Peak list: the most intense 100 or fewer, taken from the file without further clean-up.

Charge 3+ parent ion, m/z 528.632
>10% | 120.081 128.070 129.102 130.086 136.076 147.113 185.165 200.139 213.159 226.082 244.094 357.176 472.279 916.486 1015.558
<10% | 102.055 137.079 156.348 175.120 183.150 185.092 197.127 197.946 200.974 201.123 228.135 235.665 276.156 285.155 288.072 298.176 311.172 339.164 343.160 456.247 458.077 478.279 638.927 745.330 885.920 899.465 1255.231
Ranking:
1. LVENIVNAMKPVEK [0.99]
Molecular formula: C70H122N18O21S | Calculated mass: 1582.8753 Da | Organism: Bacillus subtilis | Measured neutral mass: 1582.874 Da | Order not fixed by the main ion series: L1-V2, E3-N4, N7-K10, P11-V12
Ion assignments: imm. E (102.055), y1-H2O (129.102), y1-NH3 (130.086), y1 (147.113), a2 (185.165), int. PV (197.127), int. NI-CO (200.139), b2 (213.159), int. EN-H2O (226.082), int. NI (228.135), int. EN (244.094), y2 (276.156), int. VNA (285.155), int. ENI-H2O (339.164), int. VEN (343.160), int. ENI (357.176), b4 (456.247), y4 (472.279), y8-NH3 (899.465), y8 (916.486), y9 (1015.558)

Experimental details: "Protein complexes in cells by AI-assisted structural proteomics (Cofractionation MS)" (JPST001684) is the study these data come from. The origin of the sample is Bacillus subtilis subsp. subtilis str. 168. The sample: strain: 168. Protease: trypsin. The instrument was Q Exactive.